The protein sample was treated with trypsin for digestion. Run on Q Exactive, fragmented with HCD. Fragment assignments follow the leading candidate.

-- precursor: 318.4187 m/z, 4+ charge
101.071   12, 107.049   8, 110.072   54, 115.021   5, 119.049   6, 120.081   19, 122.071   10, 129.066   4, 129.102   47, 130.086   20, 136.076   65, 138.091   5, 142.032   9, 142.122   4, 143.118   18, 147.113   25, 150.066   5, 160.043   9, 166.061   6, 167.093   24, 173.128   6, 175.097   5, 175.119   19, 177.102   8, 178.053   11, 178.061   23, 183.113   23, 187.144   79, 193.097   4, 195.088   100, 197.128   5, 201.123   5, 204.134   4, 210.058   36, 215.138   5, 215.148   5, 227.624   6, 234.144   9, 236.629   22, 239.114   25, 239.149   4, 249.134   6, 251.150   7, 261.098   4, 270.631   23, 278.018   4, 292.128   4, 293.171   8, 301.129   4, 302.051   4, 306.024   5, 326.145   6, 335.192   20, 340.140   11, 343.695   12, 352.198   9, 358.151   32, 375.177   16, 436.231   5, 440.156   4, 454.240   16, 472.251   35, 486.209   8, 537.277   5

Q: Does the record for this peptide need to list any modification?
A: No modifications to list.

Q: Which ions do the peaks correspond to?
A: 147.113 y1, 234.144 y2, 335.192 y3, 472.251 y4, 236.629 y4 2+, 293.171 y5 2+, 343.695 y6 2+, 195.088 b2, 358.151 b3, 486.209 b4, 129.102 y1-H2O, 130.086 y1-NH3, 454.240 y4-H2O, 227.624 y4-H2O 2+, 340.140 b3-H2O, 167.093 a2, 173.128 internal VT-CO, 183.113 internal VT-H2O, 187.144 internal TI-CO, 197.128 internal TI-H2O, 201.123 internal VT, 215.138 internal TI, 239.114 internal HT, 251.150 internal IH, 292.128 internal YQ, 301.129 internal HY, 326.145 internal HTS, 352.198 internal TIH, 101.071 immonium Q, 110.072 immonium H, 136.076 immonium Y

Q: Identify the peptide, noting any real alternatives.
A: GHYQVTIHTSK (99%)